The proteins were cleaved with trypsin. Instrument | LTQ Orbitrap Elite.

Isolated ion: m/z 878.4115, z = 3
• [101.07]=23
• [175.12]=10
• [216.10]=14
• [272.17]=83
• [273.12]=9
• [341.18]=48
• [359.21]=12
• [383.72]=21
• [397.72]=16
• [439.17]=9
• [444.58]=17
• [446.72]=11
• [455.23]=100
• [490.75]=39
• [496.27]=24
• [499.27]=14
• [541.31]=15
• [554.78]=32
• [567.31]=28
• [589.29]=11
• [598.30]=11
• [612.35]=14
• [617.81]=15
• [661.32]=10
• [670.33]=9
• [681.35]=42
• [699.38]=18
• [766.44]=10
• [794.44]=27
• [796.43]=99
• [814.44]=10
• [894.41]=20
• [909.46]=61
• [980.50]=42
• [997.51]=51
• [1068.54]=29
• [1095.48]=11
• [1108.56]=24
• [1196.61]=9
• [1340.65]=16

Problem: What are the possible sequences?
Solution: (+229.16)-EHANIDAQSGSQASNPSATVS(+79.97)PR - 0.98

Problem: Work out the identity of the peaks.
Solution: 455.23 -> b(6)++, 796.43 -> y(8)-H3PO4, 272.17 -> y(2), 909.46 -> b(6), 997.51 -> y(10)-H3PO4, 341.18 -> b(4)++, 681.35 -> b(4), 980.50 -> b(7), 490.75 -> b(7)++, 554.78 -> b(8)++, 1068.54 -> y(11)-H3PO4, 567.31 -> b(3), 794.44 -> b(5), 496.27 -> b(2), 1108.56 -> b(8), 101.07 -> Imm-Q, 894.41 -> y(8), 699.38 -> y(7)-H3PO4, 397.72 -> b(5)++, 1340.65 -> y(14)-H3PO4, 541.31 -> y(5)-H3PO4, 617.81 -> b(10)-H2O++, 612.35 -> y(6)-H3PO4, 216.10 -> int QS, 359.21 -> b(1), 446.72 -> b(6)-NH3++, 1095.48 -> y(10), 598.30 -> b(9)++, 589.29 -> b(9)-H2O++, 766.44 -> a(5), 661.32 -> b(11)-H2O++, 175.12 -> y(1), 439.17 -> y(3), 1196.61 -> y(12)-H3PO4, 670.33 -> b(11)++, 273.12 -> int QSG

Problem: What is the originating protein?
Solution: NAD-dependent protein deacetylase sirtuin-2 (Sirt2, Q5RJQ4), residues 310 to 332.

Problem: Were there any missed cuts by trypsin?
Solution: Missed sites: 0.

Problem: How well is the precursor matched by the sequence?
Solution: +1.7 ppm, based on a calculated m/z of 878.4100.